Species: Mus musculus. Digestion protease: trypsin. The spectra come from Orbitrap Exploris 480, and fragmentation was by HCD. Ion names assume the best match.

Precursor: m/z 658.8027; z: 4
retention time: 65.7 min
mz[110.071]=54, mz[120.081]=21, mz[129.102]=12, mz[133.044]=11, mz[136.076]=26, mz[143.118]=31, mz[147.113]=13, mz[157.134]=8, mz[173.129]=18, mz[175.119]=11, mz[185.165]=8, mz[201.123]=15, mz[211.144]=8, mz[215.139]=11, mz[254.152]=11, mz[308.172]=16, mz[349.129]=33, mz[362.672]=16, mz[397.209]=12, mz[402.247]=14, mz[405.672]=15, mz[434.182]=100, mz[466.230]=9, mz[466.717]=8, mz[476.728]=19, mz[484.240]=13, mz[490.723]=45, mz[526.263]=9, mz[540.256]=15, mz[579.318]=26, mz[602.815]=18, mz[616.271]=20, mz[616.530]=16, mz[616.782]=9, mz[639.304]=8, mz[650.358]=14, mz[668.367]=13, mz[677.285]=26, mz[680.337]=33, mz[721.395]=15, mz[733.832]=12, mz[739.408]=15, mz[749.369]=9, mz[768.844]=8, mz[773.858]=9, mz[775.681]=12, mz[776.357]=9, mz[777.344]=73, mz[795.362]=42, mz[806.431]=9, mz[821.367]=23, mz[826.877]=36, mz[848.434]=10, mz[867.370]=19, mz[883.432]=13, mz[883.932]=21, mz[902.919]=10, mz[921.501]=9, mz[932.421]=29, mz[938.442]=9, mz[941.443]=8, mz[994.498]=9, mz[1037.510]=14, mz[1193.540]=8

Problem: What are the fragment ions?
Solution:
110.071 → imm. H
120.081 → imm. F
133.044 → imm. C(cam)
136.076 → imm. Y
143.118 → a2
173.129 → SL-CO internal
175.119 → y1
201.123 → SL internal
308.172 → b3
402.247 → y3
434.182 → b7(2+)
466.717 → y7(2+)
490.723 → b8(2+)
540.256 → b9(2+)
616.271 → y19(4+)
677.285 → y10(2+)
680.337 → y5
733.832 → y11(2+)
768.844 → b13-NH3(2+)
775.681 → y18(3+)
777.344 → b13(2+)
795.362 → y6
821.367 → y19(3+)
826.877 → y13(2+)
867.370 → b7
883.432 → y14(2+)
883.932 → y14(2+) isotope
932.421 → y7
1193.540 → y9

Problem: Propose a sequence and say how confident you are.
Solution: GIHFC[Carbamidomethyl]HDLVSLC[Carbamidomethyl]NFHN[Deamidated]YDNLR, probability 99%